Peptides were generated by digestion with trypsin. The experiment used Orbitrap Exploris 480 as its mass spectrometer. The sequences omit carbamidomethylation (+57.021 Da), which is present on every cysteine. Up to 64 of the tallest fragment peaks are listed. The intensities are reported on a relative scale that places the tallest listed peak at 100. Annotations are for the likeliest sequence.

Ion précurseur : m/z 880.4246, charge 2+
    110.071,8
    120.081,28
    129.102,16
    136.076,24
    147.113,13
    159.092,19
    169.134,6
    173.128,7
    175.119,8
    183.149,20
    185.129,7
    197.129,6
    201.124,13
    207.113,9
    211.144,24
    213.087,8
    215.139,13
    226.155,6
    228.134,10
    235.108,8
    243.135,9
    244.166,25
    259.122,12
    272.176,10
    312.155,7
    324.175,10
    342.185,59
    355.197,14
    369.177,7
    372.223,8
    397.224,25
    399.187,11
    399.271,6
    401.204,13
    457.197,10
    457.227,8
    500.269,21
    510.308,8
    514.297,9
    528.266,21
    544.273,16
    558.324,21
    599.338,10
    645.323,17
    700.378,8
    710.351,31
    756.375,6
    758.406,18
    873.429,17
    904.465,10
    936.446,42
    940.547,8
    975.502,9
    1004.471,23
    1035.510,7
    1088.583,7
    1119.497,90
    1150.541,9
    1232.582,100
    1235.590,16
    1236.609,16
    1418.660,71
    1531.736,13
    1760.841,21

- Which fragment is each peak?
  129.102 (y1-H2O), 147.113 (y1), 159.092 (imm. W), 183.149 (internal PL-CO), 197.129 (internal LT-H2O), 211.144 (internal PL), 215.139 (internal LT), 226.155 (y2-H2O), 244.166 (y2), 324.175 (b3-H2O), 342.185 (b3), 355.197 (y3-NH3), 372.223 (y3), 397.224 (internal PLW), 500.269 (a4), 510.308 (internal PLWI), 528.266 (b4), 544.273 (y5), 645.323 (y6), 756.375 (b6), 758.406 (y7), 873.429 (y8), 1004.471 (y9), 1119.497 (y10), 1232.582 (y11), 1418.660 (y12), 1531.736 (y13)

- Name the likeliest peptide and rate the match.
  MPLWIDMDLTGDQPK (confident)

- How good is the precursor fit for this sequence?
  Expected m/z 880.4233; deviation +1.5 ppm.

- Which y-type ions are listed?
  y1, y2, y3, y5, y6, y7, y8, y9, y10, y11, y12 and y13.

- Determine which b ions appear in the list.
  b3, b4 and b6.

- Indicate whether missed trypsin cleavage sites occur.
  Missed sites: 0.